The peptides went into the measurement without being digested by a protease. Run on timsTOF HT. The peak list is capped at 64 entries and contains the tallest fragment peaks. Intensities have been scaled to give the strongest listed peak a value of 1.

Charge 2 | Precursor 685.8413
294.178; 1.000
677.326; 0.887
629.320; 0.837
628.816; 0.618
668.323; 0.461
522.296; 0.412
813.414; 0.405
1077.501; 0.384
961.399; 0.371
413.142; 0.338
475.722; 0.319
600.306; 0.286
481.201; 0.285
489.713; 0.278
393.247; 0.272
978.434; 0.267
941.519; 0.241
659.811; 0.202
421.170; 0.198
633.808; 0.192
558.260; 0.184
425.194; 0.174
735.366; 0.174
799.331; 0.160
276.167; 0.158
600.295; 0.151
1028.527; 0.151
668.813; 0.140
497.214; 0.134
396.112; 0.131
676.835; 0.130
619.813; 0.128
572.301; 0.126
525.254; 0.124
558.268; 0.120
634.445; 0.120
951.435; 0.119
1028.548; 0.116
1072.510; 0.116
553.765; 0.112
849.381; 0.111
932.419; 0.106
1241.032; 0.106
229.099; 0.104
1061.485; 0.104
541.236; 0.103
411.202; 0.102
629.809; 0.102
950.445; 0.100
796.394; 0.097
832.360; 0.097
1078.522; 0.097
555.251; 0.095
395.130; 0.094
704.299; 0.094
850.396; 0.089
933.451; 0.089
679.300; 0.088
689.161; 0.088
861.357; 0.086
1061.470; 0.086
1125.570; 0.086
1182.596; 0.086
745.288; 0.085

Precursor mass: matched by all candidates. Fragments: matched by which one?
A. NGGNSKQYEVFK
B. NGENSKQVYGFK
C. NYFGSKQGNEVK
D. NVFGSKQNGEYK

Option A, NGGNSKQYEVFK. Matched b and y ions per candidate: 14 for A, 4 for B, 1 for C and 2 for D.

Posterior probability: 99%
Identified fragments: 294.178 y2+ | 393.247 y3+ | 413.142 b5-NH3+ | 421.170 int QYE | 425.194 b8++ | 481.201 b9-NH3++ | 489.713 b9++ | 522.296 y4+ | 541.236 b6-NH3+ | 558.260 b6+ | 600.306 y10++ | 619.813 y11-H2O++ | 628.816 y11++ | 629.320 y11++ isotope | 668.323 b7-H2O+ | 676.835 p-H2O++ | 677.326 p-NH3++ | 796.394 y6-NH3+ | 813.414 y6+ | 832.360 b8-NH3+ | 849.381 b8+ | 941.519 y7+ | 961.399 b9-NH3+ | 978.434 b9+ | 1028.548 y8+ | 1077.501 b10+ | 1125.570 y9-NH3+ | 1182.596 y10-NH3+